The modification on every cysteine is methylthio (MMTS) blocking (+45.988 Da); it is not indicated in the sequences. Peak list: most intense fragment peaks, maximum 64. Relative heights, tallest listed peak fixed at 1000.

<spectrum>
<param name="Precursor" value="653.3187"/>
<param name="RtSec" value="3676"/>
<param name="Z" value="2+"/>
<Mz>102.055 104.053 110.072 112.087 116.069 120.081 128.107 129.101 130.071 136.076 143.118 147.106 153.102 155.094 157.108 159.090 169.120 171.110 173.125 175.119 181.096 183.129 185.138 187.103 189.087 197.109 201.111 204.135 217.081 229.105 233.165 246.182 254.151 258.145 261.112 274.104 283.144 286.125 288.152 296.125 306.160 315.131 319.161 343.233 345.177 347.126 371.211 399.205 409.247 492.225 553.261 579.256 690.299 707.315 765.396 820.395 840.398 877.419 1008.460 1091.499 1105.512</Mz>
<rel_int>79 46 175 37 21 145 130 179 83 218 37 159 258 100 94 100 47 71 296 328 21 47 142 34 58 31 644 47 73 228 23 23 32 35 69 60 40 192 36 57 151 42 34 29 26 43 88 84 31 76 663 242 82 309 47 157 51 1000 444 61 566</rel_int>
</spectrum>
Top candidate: VTPMGLQSGEMR - 99%
PTMs: none | Formula: C53H92N16O18S2 | Mass error: +0.9 ppm | Share of listed intensity explained: 52% | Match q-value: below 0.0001 | Order taken from the database: V1-T2, G9-E10
Fragment annotation:
* 102.06 = Imm-E
* 104.05 = Imm-M
* 112.09 = Imm-R-NH3
* 157.11 = y1-H2O
* 175.12 = y1
* 274.10 = internal SGE
* 286.13 = internal PMG
* 306.16 = y2
* 399.21 = internal PMGL
* 492.23 = y4
* 553.26 = y10^2+
* 579.26 = y5
* 707.32 = y6
* 820.40 = y7
* 877.42 = y8
* 1008.46 = y9
* 1105.51 = y10

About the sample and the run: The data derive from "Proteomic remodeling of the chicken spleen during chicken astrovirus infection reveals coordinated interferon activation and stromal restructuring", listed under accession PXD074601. The biological source of the sample is Gallus gallus. Sample conditions: strain: specific-pathogen-free White Leghorn; material: spleen; time: 4 days post-infection. enzyme=trypsin. The instrument in this experiment was Q Exactive.